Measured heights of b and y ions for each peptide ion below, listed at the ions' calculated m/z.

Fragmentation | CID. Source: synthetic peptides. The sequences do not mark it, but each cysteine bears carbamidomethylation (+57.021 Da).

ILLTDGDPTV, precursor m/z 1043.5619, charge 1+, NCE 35
316.1867 = 61 <y3>
340.2595 = 21 <b3>
431.2137 = 15 <y4>
441.3072 = 30 <b4>
488.2351 = 16 <y5>
556.3341 = 98 <b5>
603.2620 = 49 <y6>
613.3555 = 32 <b6>
704.3098 = 187 <y7>
728.3825 = 999 <b7>
817.3938 = 229 <y8>
825.4352 = 19 <b8>
926.4829 = 245 <b9>
930.4778 = 9 <y9>

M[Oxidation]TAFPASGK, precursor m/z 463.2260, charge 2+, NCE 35
147.1128 = 9 <y1>
204.1343 = 56 <y2>
230.1317 = 44 <y5++>
249.0903 = 853 <b2>
291.1663 = 144 <y3>
303.6659 = 26 <y6++>
320.1275 = 333 <b3>
362.2034 = 41 <y4>
459.2562 = 103 <y5>
467.1959 = 5 <b4>
564.2487 = 6 <b5>
606.3246 = 999 <y6>
635.2858 = 26 <b6>
677.3617 = 899 <y7>
722.3178 = 38 <b7>
778.4094 = 78 <y8>
779.3392 = 44 <b8>

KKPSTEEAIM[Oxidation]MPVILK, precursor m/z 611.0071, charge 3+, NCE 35
187.1441 = 6 <y3++>
221.1446 = 4 <b4++>
257.1972 = 43 <b2>
260.1969 = 92 <y2>
285.2047 = 26 <y5++>
336.1898 = 18 <b6++>
350.7249 = 23 <y6++>
354.2500 = 29 <b3>
373.2809 = 52 <y3>
400.7111 = 51 <b7++>
424.2426 = 146 <y7++>
436.2296 = 192 <b8++>
441.2820 = 32 <b4>
472.3493 = 43 <y4>
480.7847 = 274 <y8++>
492.7717 = 425 <b9++>
516.3032 = 59 <y9++>
542.3297 = 64 <b5>
566.2894 = 430 <b10++>
569.4021 = 502 <y5>
580.8245 = 227 <y10++>
631.8096 = 273 <b11++>
645.3458 = 108 <y11++>
671.3723 = 93 <b6>
680.3360 = 311 <b12++>
700.4426 = 403 <y6>
729.8702 = 460 <b13++>
739.3857 = 83 <y13++>
786.4122 = 999 <b14++>
787.9120 = 245 <y14++>
800.4149 = 116 <b7>
842.9542 = 453 <b15++>
847.4780 = 704 <y7>
851.9595 = 127 <y15++>
871.4520 = 177 <b8>
960.5621 = 109 <y8>
984.5360 = 58 <b9>
1031.5991 = 47 <y9>
1131.5714 = 10 <b10>
1160.6417 = 4 <y10>
1262.6119 = 3 <b11>
1390.7321 = 4 <y12>
1477.7640 = 2 <y13>

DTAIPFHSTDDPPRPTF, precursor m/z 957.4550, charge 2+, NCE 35
288.1190 = 13 <b3>
364.1867 = 18 <y3>
401.2031 = 9 <b4>
498.2558 = 4 <b5>
520.2878 = 11 <y4>
523.2511 = 14 <y9++>
543.2485 = 8 <b10++>
566.7671 = 6 <y10++>
600.7620 = 23 <b11++>
617.3406 = 14 <y5>
635.2966 = 16 <y11++>
645.3243 = 16 <b6>
649.2884 = 72 <b12++>
697.8148 = 18 <b13++>
708.8307 = 11 <y12++>
714.3933 = 999 <y6>
757.3572 = 249 <y13++>
775.8654 = 24 <b14++>
782.3832 = 67 <b7>
813.8992 = 62 <y14++>
824.3917 = 26 <b15++>
829.4203 = 83 <y7>
849.4177 = 8 <y15++>
869.4152 = 37 <b8>
874.9156 = 159 <b16++>
899.9416 = 153 <y16++>
944.4472 = 44 <y8>
970.4629 = 18 <b9>
1045.4949 = 17 <y9>
1085.4899 = 109 <b10>
1132.5270 = 45 <y10>
1200.5167 = 692 <b11>
1269.5858 = 32 <y11>
1297.5696 = 4 <b12>
1394.6223 = 5 <b13>
1416.6543 = 10 <y12>
1513.7070 = 189 <y13>
1550.7234 = 11 <b14>

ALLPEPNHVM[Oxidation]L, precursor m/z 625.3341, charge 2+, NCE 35
185.1284 = 24 <b2>
279.1373 = 9 <y2>
298.2125 = 104 <b3>
315.1574 = 1 <y5++>
378.2057 = 6 <y3>
395.2653 = 3 <b4>
436.7349 = 1 <b8++>
476.7315 = 999 <y8++>
486.2691 = 1 <b9++>
515.2646 = 3 <y4>
524.3079 = 37 <b5>
533.2735 = 328 <y9++>
559.7868 = 71 <b10++>
589.8156 = 2 <y10++>
726.3604 = 78 <y6>
735.4036 = 2 <b7>
855.4029 = 11 <y7>
872.4625 = 8 <b8>
952.4557 = 510 <y8>
971.5309 = 17 <b9>
1065.5398 = 16 <y9>
1118.5663 = 2 <b10>

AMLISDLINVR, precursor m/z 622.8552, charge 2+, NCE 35
175.1190 = 10 <y1>
203.0849 = 86 <b2>
274.1874 = 68 <y2>
316.1689 = 297 <b3>
388.2303 = 409 <y3>
408.7323 = 1 <y7++>
429.2530 = 242 <b4>
465.2744 = 13 <y8++>
501.3144 = 298 <y4>
516.2850 = 94 <b5>
521.8164 = 371 <y9++>
587.3367 = 26 <y10++>
614.3984 = 65 <y5>
631.3120 = 41 <b6>
729.4254 = 265 <y6>
744.3961 = 238 <b7>
816.4574 = 999 <y7>
857.4801 = 297 <b8>
929.5414 = 371 <y8>
971.5230 = 71 <b9>
1042.6255 = 174 <y9>
1070.5914 = 100 <b10>

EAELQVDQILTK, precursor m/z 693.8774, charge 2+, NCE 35
201.0870 = 9 <b2>
248.1605 = 135 <y2>
330.1296 = 122 <b3>
361.2445 = 213 <y3>
408.7449 = 7 <y7++>
443.2137 = 80 <b4>
474.3286 = 152 <y4>
529.3162 = 42 <y9++>
571.2722 = 147 <b5>
602.3872 = 148 <y5>
670.3406 = 168 <b6>
717.4141 = 910 <y6>
785.3676 = 52 <b7>
816.4825 = 999 <y7>
913.4261 = 61 <b8>
944.5411 = 691 <y8>
1026.5103 = 144 <b9>
1057.6252 = 261 <y9>
1139.5942 = 178 <b10>
1186.6677 = 56 <y10>
1240.6420 = 73 <b11>
1257.7048 = 1 <y11>

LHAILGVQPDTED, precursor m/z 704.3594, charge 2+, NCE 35
251.1503 = 21 <b2>
263.0874 = 12 <y2>
303.1921 = 1 <b6++>
322.1874 = 53 <b3>
352.7263 = 1 <b7++>
364.1351 = 26 <y3>
435.2714 = 91 <b4>
465.2820 = 2 <b9++>
479.1620 = 10 <y4>
522.7955 = 6 <b10++>
548.3555 = 161 <b5>
573.3193 = 34 <b11++>
576.2148 = 977 <y5>
605.3770 = 63 <b6>
704.2733 = 5 <y6>
704.4454 = 5 <b7>
803.3417 = 14 <y7>
832.5040 = 999 <b8>
860.3632 = 125 <y8>
929.5567 = 11 <b9>
973.4473 = 112 <y9>
1044.5836 = 55 <b10>
1086.5314 = 7 <y10>
1145.6313 = 59 <b11>
1157.5685 = 8 <y11>
1274.6740 = 1 <b12>
1294.6273 = 1 <y12>

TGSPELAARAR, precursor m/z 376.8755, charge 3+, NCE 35
159.0764 = 117 <b2>
175.1190 = 6 <y1>
237.1508 = 4 <y4++>
246.1084 = 96 <b3>
246.1561 = 96 <y2>
272.6693 = 19 <y5++>
329.2114 = 62 <y6++>
343.1612 = 5 <b4>
393.7327 = 66 <y7++>
402.2572 = 1 <y3>
442.2352 = 999 <b9++>
442.2591 = 999 <y8++>
472.2038 = 7 <b5>
473.2943 = 3 <y4>
485.7751 = 395 <y9++>
514.2858 = 154 <y10++>
544.3314 = 1 <y5>
585.2878 = 1 <b6>
656.3250 = 2 <b7>
657.4155 = 1 <y6>
727.3621 = 1 <b8>
786.4581 = 1 <y7>

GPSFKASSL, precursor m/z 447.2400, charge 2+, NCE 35
132.1019 = 84 <y1>
155.0815 = 401 <b2>
219.1339 = 239 <y2>
242.1135 = 153 <b3>
253.1527 = 1 <y5++>
259.1421 = 3 <b5++>
294.6606 = 8 <b6++>
306.1660 = 57 <y3>
326.6869 = 12 <y6++>
338.1767 = 40 <b7++>
370.2029 = 176 <y7++>
377.2031 = 69 <y4>
381.6927 = 97 <b8++>
389.1819 = 109 <b4>
418.7292 = 309 <y8++>
505.2980 = 567 <y5>
517.2769 = 124 <b5>
588.3140 = 99 <b6>
652.3665 = 467 <y6>
675.3461 = 280 <b7>
739.3985 = 999 <y7>
762.3781 = 453 <b8>
836.4512 = 1 <y8>

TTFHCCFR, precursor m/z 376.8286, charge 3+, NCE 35
175.1190 = 143 <y1>
203.1026 = 122 <b2>
244.1186 = 144 <b4++>
321.6280 = 39 <y4++>
322.1874 = 27 <y2>
324.1339 = 6 <b5++>
350.1711 = 14 <b3>
390.1574 = 36 <y5++>
404.1493 = 5 <b6++>
463.6916 = 999 <y6++>
482.2180 = 18 <y3>
487.2299 = 22 <b4>
514.2155 = 179 <y7++>
642.2487 = 17 <y4>
647.2606 = 1 <b5>
779.3076 = 2 <y5>
926.3760 = 1 <y6>

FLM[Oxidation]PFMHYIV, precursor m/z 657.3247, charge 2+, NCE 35
231.1703 = 24 <y2>
261.1598 = 52 <b2>
394.2336 = 9 <y3>
405.2044 = 2 <y6++>
408.1952 = 175 <b3>
460.7115 = 8 <b7++>
505.2479 = 7 <b4>
527.2485 = 213 <y8++>
531.2925 = 77 <y4>
542.2432 = 346 <b8++>
583.7905 = 29 <y9++>
598.7852 = 999 <b9++>
662.3331 = 2 <y5>
783.3568 = 58 <b6>
809.4014 = 6 <y6>
906.4542 = 530 <y7>
920.4157 = 35 <b7>
1053.4896 = 123 <y8>
1083.4790 = 88 <b8>
1166.5737 = 1 <y9>
1196.5631 = 45 <b9>

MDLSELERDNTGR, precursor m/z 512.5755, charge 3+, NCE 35
175.1190 = 13 <y1>
224.1192 = 1 <y4++>
232.1404 = 4 <y2>
247.0747 = 146 <b2>
333.1881 = 9 <y3>
359.6832 = 103 <y6++>
360.1588 = 103 <b3>
424.2045 = 44 <y7++>
447.1908 = 29 <b4>
447.2310 = 29 <y4>
480.7465 = 91 <y8++>
487.7342 = 8 <b8++>
545.2477 = 134 <b9++>
545.2678 = 134 <y9++>
562.2579 = 9 <y5>
576.2334 = 10 <b5>
588.7838 = 526 <y10++>
602.2692 = 7 <b10++>
645.3259 = 618 <y11++>
652.7930 = 3 <b11++>
681.3037 = 3 <b12++>
689.3174 = 6 <b6>
702.8393 = 999 <y12++>
718.3591 = 3 <y6>
818.3600 = 3 <b7>
847.4017 = 1 <y7>
960.4857 = 1 <y8>

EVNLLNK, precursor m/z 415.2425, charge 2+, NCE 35
147.1128 = 64 <y1>
229.1183 = 41 <b2>
244.1656 = 89 <y4++>
261.1557 = 545 <y2>
301.1870 = 118 <y5++>
343.1612 = 21 <b3>
350.7213 = 2 <y6++>
374.2398 = 999 <y3>
456.2453 = 17 <b4>
487.3239 = 166 <y4>
569.3293 = 15 <b5>
601.3668 = 254 <y5>
683.3723 = 14 <b6>
700.4352 = 6 <y6>